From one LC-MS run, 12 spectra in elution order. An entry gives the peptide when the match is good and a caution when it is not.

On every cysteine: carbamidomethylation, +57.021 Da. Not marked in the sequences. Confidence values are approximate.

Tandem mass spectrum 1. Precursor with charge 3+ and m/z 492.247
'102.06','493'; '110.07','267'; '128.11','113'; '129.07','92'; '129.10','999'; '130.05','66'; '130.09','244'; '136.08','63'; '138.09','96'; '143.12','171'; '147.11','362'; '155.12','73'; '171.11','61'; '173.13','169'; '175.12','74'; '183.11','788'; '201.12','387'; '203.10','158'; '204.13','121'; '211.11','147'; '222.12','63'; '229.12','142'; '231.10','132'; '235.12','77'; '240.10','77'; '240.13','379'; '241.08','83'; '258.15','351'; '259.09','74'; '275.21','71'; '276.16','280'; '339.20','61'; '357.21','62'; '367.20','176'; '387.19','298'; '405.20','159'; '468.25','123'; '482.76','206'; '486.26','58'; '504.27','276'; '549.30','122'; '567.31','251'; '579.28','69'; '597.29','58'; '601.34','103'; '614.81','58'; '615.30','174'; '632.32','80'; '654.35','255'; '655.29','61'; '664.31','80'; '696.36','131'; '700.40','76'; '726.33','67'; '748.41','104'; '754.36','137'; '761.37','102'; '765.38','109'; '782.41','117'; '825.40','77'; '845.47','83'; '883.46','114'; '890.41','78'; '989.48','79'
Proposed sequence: EVEKVEEQVEEK [secure, 99%]
Measured neutral mass: 1473.719 Da
Residues whose order the peaks leave open: E1-V2, E3-K4
Labelled peaks: 102.06 [a1+], 129.10 [y1-H2O+], 130.09 [y1-NH3+], 147.11 [y1+], 201.12 [a2+], 203.10 [y3++], 211.11 [b2-H2O+], 229.12 [b2+], 231.10 [int EE-CO], 235.12 [b4-NH3++], 241.08 [int EE-H2O], 258.15 [y2-H2O+], 259.09 [int EE], 276.16 [y2+], 339.20 [int VEK-H2O], 357.21 [int VEK], 387.19 [y3-H2O+], 405.20 [y3+], 468.25 [b4-H2O+], 486.26 [b4+], 504.27 [y4+], 567.31 [b5-H2O+], 614.81 [y10-H2O++], 615.30 [y5-NH3+], 632.32 [y5+], 696.36 [b6-H2O+], 761.37 [y6+], 825.40 [b7-H2O+], 890.41 [y7+], 989.48 [y8+]

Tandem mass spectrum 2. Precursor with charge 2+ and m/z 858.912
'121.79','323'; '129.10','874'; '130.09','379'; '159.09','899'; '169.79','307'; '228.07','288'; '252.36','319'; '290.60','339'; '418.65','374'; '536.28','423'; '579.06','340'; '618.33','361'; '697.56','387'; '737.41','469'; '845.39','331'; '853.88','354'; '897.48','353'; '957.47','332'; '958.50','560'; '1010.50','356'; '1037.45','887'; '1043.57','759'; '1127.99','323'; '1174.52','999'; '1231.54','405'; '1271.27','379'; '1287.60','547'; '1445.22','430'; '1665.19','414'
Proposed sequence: VTTQLHGSADSASWEK [probable, 90%]
Measured neutral mass: 1715.809 Da
Residues whose order the peaks leave open: V1-Q4, G7-D10, S11-K16
Labelled peaks: 129.10 [y1-H2O+], 130.09 [y1-NH3+], 159.09 [imm W], 1010.50 [b10+], 1037.45 [y10+], 1174.52 [y11+], 1287.60 [y12+]

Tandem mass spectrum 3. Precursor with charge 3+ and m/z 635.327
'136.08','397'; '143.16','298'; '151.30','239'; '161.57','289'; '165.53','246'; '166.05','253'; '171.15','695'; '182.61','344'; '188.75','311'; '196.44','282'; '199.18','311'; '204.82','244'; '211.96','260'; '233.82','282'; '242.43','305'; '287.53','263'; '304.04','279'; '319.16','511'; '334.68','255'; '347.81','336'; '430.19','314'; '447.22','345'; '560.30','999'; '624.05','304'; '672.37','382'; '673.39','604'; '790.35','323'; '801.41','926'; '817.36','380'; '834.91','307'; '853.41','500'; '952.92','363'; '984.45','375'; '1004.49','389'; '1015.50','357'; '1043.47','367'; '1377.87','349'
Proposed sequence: VVSRTEEVDSEIIQGDK [secure, 99%]
Measured neutral mass: 1902.959 Da
Residues whose order the peaks leave open: S3-E6, S10-E11, G15-K17
Labelled peaks: 171.15 [a2+], 319.16 [y3+], 430.19 [y4-NH3+], 447.22 [y4+], 560.30 [y5+], 672.37 [b6+], 673.39 [y6+], 801.41 [b7+], 853.41 [y15++], 1004.49 [y9+], 1015.50 [b9+]

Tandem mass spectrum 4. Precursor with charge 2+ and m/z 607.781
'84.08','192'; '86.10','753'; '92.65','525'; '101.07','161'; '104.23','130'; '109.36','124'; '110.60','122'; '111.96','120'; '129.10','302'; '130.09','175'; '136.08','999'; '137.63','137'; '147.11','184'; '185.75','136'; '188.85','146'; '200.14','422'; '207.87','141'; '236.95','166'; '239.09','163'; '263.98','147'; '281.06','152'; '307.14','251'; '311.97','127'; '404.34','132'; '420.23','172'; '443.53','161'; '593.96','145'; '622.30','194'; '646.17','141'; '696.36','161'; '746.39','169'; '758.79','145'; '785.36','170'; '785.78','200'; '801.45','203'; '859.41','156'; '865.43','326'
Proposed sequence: EGYSGVAMLCK [secure, 99%]
Measured neutral mass: 1213.547 Da
Residues whose order the peaks leave open: E1-Y3, S4-V6, A7-M8
Labelled peaks: 84.08 [imm K-NH3], 86.10 [imm L/I], 129.10 [y1-H2O+], 130.09 [y1-NH3+], 136.08 [imm Y], 147.11 [y1+], 307.14 [y2+], 420.23 [y3+], 622.30 [y5+], 865.43 [y8+]

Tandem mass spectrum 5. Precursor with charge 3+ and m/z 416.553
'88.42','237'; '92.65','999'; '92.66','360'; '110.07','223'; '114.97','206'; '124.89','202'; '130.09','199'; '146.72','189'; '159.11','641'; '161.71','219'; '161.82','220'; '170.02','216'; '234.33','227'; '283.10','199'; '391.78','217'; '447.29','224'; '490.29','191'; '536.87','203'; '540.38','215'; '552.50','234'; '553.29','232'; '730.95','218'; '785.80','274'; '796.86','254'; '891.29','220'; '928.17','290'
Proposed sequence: not identified
Measured neutral mass: 1246.637 Da

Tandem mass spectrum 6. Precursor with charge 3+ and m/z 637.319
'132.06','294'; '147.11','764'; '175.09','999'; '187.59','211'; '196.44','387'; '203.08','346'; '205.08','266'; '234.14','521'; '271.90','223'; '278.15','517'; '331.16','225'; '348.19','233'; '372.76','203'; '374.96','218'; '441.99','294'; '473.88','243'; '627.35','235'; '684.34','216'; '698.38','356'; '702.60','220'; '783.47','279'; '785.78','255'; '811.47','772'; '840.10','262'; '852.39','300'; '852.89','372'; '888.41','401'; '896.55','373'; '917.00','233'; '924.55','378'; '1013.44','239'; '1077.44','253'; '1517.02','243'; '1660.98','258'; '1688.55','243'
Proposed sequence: no peptide assigned
Measured neutral mass: 1908.935 Da

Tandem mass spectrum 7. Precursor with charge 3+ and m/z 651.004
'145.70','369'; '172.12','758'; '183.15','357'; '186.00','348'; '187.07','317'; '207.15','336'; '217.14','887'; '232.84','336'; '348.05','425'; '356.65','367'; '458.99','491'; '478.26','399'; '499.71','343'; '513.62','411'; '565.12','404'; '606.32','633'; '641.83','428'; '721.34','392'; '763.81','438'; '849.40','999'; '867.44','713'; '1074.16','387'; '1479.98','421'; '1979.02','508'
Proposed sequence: MLETKWSLLQDQTTTR [probable, 90%]
Measured neutral mass: 1949.990 Da
Residues whose order the peaks leave open: M1-L9, T13-R16
Labelled peaks: 217.14 [a2+], 478.26 [y4+], 606.32 [y5+], 721.34 [y6+], 849.40 [y7+]

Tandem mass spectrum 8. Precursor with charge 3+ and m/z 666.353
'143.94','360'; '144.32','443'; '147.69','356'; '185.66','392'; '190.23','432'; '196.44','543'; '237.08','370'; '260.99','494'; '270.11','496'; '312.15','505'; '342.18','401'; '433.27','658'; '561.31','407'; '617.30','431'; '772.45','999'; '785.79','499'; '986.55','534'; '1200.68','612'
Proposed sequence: ADIEGPDVTIDVPEIGTKK [uncertain, 60%]; alternatively something else [uncertain, 40%]
Measured neutral mass: 1996.037 Da
Labelled peaks: 270.11 [int GPD], 312.15 [int PDV], 433.27 [y4+], 772.45 [y7+], 986.55 [y9+], 1200.68 [y11+]

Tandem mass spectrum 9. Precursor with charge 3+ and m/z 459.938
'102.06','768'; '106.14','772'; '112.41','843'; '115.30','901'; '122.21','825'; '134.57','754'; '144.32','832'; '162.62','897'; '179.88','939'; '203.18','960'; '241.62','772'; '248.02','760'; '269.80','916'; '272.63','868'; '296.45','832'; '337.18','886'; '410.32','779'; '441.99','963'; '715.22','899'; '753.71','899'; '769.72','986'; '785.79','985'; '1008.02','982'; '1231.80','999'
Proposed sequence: KGLRLHDNPSLK [uncertain, 45%]; alternatively something else [uncertain, 55%]
Measured neutral mass: 1376.792 Da
Labelled peaks: 337.18 [y6++]

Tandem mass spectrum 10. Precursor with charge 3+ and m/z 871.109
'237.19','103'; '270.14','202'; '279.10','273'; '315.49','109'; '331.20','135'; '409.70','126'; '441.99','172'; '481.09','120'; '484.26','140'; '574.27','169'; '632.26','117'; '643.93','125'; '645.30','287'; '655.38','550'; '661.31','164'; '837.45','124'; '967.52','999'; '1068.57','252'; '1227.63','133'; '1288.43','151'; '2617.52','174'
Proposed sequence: YDIPATPAAASPVMSATPSQPLNSPK [uncertain, 60%]; alternatively something else [uncertain, 40%]
Measured neutral mass: 2610.305 Da
Labelled peaks: 270.14 [int PAT], 279.10 [b2+], 331.20 [y3+], 484.26 [y9++], 655.38 [y6+], 661.31 [b6+], 967.52 [y9+], 1068.57 [y10+]

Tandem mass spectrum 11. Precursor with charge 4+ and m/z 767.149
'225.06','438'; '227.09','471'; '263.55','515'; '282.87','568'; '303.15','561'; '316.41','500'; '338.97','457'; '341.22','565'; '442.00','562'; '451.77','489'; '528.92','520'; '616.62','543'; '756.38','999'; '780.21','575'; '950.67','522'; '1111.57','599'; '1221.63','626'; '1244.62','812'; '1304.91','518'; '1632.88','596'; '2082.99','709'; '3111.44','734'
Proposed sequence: unknown
Measured neutral mass: 3064.567 Da

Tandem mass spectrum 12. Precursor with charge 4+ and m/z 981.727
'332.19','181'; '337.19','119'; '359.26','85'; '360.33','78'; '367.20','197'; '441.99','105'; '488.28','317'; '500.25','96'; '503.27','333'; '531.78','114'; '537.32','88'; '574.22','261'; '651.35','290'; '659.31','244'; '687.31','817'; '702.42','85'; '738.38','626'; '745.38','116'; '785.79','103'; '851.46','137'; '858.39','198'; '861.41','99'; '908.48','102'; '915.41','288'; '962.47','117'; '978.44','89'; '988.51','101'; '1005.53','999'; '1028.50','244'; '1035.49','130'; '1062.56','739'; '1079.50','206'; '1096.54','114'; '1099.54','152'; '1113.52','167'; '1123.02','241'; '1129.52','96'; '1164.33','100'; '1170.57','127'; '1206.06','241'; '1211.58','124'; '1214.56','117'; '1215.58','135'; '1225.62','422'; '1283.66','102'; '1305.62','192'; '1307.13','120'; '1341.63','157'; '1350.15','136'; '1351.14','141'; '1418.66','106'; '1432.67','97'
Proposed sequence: no confident match
Measured neutral mass: 3922.879 Da

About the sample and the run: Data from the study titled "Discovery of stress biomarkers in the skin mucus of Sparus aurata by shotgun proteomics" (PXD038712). Origin (species): Sparus aurata. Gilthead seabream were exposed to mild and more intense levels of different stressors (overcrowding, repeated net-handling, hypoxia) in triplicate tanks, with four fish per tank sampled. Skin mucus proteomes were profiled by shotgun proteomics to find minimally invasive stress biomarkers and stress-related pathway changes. Conditions of this sample: material: skin mucus; treatment: hypoxia. The proteins underwent trypsin digestion. Instrument = Q Exactive.